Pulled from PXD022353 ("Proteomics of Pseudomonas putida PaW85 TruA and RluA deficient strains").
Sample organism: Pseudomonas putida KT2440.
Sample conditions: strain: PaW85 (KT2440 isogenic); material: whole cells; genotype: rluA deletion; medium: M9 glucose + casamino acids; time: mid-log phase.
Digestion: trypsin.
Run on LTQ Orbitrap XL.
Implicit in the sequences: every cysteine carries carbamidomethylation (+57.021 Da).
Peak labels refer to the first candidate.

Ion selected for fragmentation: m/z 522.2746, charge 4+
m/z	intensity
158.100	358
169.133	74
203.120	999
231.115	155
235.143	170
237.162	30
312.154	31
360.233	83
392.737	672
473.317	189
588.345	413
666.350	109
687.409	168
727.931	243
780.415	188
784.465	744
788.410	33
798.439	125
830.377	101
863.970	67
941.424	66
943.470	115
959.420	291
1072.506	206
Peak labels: y3 +KGR at 360.233 | y4 +L at 473.317 | y4²⁺ at 237.162 | y5 +D at 588.345 | y6 +V at 687.409 | y7 +P at 784.465 | y7²⁺ at 392.737 | y14²⁺ at 798.439 | y15²⁺ +M at 863.970 | b2 +MV at 231.115 | a2 at 203.120 | internal-PVD at 312.154
Best candidate: MVEMLNRGEELPVDLKGR 90%
Modifications: none
Calculated mass: 2085.0711 Da
Share of listed intensity explained: 65%
Bonds covered: 8 of 17
Order not fixed by the main ion series: M1-V2, L5-L11, K16-R18